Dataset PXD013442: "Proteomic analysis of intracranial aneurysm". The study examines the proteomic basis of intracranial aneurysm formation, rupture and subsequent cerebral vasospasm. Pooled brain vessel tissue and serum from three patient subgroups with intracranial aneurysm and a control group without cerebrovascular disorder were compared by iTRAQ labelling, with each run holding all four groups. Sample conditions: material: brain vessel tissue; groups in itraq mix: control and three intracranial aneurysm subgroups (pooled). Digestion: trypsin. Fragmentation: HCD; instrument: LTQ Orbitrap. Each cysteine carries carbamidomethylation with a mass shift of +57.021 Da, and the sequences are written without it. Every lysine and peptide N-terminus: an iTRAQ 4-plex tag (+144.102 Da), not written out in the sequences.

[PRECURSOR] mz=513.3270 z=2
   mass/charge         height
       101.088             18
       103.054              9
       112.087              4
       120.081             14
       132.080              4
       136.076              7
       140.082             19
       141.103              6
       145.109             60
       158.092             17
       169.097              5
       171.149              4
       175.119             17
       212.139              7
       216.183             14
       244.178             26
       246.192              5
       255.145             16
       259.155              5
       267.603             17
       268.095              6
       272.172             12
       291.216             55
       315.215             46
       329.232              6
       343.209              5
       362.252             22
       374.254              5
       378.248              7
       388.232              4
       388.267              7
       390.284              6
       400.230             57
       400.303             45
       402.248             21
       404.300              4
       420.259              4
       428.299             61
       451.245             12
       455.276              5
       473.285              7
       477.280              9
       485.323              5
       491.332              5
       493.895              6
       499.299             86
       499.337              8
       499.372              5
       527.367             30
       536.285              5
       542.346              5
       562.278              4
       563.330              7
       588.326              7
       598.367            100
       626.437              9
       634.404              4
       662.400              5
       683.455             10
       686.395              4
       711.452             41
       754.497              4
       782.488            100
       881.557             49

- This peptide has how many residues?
  It contains 9 residues.

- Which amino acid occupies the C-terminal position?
  Arginine (R).

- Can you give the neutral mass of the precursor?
  Applying (m/z − 1.00728) × 2 yields 1024.639 Da.

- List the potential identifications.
  VAIVVGAPR 90%

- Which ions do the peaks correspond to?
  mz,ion
112.09,immonium R-NH3
141.10,internal AP-CO
145.11,cleaved tag
158.09,y1-NH3
169.10,internal AP
175.12,y1
216.18,a1
244.18,b1
255.15,y2-NH3
272.17,y2
315.22,b2
343.21,y3
400.23,y4
400.30,a3
428.30,b3
499.30,y5
499.37,a4
527.37,b4
598.37,y6
626.44,b5
683.46,b6
711.45,y7
754.50,b7
782.49,y8